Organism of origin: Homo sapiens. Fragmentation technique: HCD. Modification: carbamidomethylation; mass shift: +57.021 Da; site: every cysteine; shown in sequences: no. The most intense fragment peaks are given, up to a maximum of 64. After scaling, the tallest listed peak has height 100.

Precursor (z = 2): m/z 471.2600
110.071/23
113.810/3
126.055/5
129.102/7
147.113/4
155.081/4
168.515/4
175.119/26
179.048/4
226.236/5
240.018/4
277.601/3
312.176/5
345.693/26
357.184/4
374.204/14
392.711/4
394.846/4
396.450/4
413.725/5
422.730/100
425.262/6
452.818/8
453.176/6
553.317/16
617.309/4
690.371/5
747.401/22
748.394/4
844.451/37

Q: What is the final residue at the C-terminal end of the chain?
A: Arginine (R)

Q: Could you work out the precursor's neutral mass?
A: 940.505 Da, the result of (m/z minus 1.00728) times 2.

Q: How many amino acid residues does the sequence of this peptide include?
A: The peptide is 8 residues long.

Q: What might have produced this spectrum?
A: PPGHQLHR
Posterior probability: 90%

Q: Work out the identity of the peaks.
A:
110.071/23 immonium H
113.810/3 ?
126.055/5 ?
129.102/7 ?
147.113/4 ?
155.081/4 internal PG
168.515/4 ?
175.119/26 y1
179.048/4 ?
226.236/5 ?
240.018/4 ?
277.601/3 ?
312.176/5 y2
345.693/26 y5^2
357.184/4 ?
374.204/14 y6^2
392.711/4 ?
394.846/4 ?
396.450/4 ?
413.725/5 ?
422.730/100 y7^2
425.262/6 y3
452.818/8 ?
453.176/6 ?
553.317/16 y4
617.309/4 ?
690.371/5 y5
747.401/22 y6
748.394/4 ?
844.451/37 y7

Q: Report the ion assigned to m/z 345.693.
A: Peak at m/z 345.693, assigned y5^2: the last 5 residues (HQLHR), charge 2+.